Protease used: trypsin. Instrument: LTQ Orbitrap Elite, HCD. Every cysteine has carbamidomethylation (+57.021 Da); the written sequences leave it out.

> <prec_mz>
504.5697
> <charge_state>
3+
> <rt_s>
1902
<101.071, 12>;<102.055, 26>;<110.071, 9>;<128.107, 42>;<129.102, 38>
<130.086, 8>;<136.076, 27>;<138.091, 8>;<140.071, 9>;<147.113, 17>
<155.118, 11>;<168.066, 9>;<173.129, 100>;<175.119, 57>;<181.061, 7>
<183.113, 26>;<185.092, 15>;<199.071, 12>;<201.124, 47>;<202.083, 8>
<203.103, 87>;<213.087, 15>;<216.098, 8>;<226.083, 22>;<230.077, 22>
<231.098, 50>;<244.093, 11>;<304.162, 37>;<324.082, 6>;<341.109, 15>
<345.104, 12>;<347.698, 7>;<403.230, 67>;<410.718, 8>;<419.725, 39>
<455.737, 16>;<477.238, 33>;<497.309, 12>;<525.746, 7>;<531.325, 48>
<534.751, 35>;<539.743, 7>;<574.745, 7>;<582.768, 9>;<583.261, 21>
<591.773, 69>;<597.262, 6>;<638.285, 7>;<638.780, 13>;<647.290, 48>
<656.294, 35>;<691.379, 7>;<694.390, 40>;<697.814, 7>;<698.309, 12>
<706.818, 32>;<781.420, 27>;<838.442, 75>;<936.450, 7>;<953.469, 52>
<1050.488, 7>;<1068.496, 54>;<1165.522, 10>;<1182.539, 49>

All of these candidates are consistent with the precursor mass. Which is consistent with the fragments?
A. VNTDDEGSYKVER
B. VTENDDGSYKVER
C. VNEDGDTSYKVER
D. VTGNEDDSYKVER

B.

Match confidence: almost certain
Peaks accounted for: immonium E at 102.055; immonium Y at 136.076; a2 at 173.129; y1 at 175.119; b2-H2O at 183.113; b2 at 201.124; int(ND-CO) at 202.083; int(TE-CO) at 203.103; int(TE-H2O) at 213.087; int(EN-CO) at 216.098; int(EN-H2O) at 226.083; int(ND) at 230.077; int(TE) at 231.098; int(EN) at 244.093; y2 at 304.162; int(NDD) at 345.104; y5++ at 347.698; y3 at 403.230; y7-H2O++ at 410.718; y7++ at 419.725; y8++ at 477.238; y9-H2O++ at 525.746; y4 at 531.325; y9++ at 534.751; y10-H2O++ at 582.768; y10-NH3++ at 583.261; y10++ at 591.773; y11-H2O++ at 647.290; y11++ at 656.294; y5 at 694.390; y12-H2O++ at 697.814; y12-NH3++ at 698.309; y12++ at 706.818; y6 at 781.420; y7 at 838.442; y8-NH3 at 936.450; y8 at 953.469; y9-H2O at 1050.488; y9 at 1068.496; y10-NH3 at 1165.522; y10 at 1182.539